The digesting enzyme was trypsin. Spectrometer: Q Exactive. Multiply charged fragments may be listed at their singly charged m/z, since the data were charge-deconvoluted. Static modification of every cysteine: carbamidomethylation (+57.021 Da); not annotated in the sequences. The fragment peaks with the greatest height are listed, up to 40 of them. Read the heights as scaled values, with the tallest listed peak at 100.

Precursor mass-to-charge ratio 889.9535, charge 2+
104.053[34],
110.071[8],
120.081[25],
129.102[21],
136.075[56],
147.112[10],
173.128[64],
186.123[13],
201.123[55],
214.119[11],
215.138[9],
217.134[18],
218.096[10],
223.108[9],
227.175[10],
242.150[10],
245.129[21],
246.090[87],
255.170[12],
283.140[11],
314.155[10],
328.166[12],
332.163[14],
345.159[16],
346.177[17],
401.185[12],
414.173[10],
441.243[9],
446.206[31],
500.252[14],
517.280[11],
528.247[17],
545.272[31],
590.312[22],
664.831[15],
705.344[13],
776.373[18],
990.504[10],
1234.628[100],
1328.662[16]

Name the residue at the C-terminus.
Lysine, K.

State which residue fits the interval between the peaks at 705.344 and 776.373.
Gap: 71.029 | Match: alanine (A) | Residue mass: 71.037

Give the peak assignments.
y(1) +K 147.112, y(5) 590.312, y(6) +D 705.344, y(7) +A 776.373, y(9) +TL 990.504, y(11) +PF 1234.628, b(2) +SI 201.123, b(3) +M 332.163, b(4) +N 446.206, b(5) +V 545.272, y(1)-H2O 129.102, b(3)-H2O 314.155, b(5)-NH3 528.247, a(2) 173.128, a(5) 517.280, NV-CO internal 186.123, NV internal 214.119, TL internal 215.138, IM-CO internal 217.134, MN-CO internal 218.096, QL internal 242.150, IM internal 245.129, MN internal 246.090, PFT-H2O internal 328.166, MNV internal 345.159, PFT internal 346.177, immonium M 104.053, immonium F 120.081

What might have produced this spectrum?
- SIMNVPFTLADSQLDK (confidence 99%)

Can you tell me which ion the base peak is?
That's y(11) at m/z 1234.628, in other words the last 11 residues (PFTLADSQLDK), charge 1+.

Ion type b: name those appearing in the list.
b2, b3, b4 and b5.